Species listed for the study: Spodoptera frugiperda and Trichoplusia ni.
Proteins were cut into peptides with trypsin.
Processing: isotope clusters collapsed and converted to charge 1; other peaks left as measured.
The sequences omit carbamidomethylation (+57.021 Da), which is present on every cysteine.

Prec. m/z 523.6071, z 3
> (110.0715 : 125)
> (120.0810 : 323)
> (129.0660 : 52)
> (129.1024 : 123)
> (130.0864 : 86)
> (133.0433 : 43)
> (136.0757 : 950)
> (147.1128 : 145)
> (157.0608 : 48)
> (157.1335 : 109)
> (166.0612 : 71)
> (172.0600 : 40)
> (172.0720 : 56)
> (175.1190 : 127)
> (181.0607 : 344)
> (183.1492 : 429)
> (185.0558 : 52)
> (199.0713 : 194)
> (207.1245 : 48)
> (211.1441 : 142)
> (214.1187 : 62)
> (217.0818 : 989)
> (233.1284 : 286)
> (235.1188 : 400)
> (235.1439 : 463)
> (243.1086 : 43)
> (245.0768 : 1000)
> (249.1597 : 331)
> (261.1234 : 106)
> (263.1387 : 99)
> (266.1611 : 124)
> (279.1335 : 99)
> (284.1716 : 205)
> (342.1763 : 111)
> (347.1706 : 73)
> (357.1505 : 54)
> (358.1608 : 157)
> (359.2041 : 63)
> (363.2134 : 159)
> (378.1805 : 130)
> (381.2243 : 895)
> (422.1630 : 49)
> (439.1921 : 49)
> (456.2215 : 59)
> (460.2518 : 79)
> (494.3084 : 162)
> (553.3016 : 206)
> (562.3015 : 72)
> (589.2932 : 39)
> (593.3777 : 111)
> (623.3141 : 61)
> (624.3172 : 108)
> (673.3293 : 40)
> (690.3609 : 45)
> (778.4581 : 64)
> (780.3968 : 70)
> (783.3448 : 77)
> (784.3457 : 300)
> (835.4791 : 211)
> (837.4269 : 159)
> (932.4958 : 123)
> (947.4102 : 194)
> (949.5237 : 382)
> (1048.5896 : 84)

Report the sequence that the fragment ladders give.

In neutral form, the 3+ precursor at m/z 523.6071 has a mass of 1567.799 Da.

For the y series, read from the C-terminus and start from water plus a proton (19.018):
y1 147.1128: +128.0950 = K
y2 284.1716: +137.0588 = H
y3 381.2243: +97.0527 = P
y4 494.3084: +113.0841 = L/I
y5 593.3777: +99.0693 = V
y7 778.4581: +185.0804 = a gap (could be A + N, or G + Q, in either order)
y8 835.4791: +57.0210 = G
y9 949.5237: +114.0446 = N
y10 1048.5896: +99.0659 = V
MH+ exceeds the last y ion by 520.22, corresponding to residues left unassigned

Stepping through the b ions from the N-terminus, beginning from a proton (1.007):
b2 245.0768: +244.0695 = a gap (could be D + E, or M(+15.99) + P, in either order)
b3 358.1608: +113.0840 = L/I

Joining the ladders at b 358.1608 and y 1048.5896: 163.06 = Y

What the steps support is (244.0695 Da)LYVNG(185.0804 Da)VLPHK; they leave the rest open. L = Leu or Ile.

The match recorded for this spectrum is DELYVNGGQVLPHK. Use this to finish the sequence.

244.0695 = DE (calculated 244.070)
185.0804 = GQ (calculated 185.080)
Calculated mass 1567.799 Da; observed 1567.799 Da.

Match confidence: almost certain
Identified fragments: imm. H 110.0715, y1-H2O 129.1024, y1-NH3 130.0864, imm. Y 136.0757, y1 147.1128, internal-NG 172.0720, internal-LP-CO 183.1492, internal-PH-CO 207.1245, internal-LP 211.1441, internal-VN 214.1187, a2 217.0818, internal-PH 235.1188, internal-YV-CO 235.1439, internal-GGQ 243.1086, b2 245.0768, internal-YV 263.1387, y2-H2O 266.1611, y2 284.1716, internal-GGQV 342.1763, internal-NGGQ 357.1505, b3 358.1608, y3-H2O 363.2134, y3 381.2243, y4 494.3084, y5 593.3777, y7 778.4581, y8 835.4791, y9-NH3 932.4958, y9 949.5237, y10 1048.5896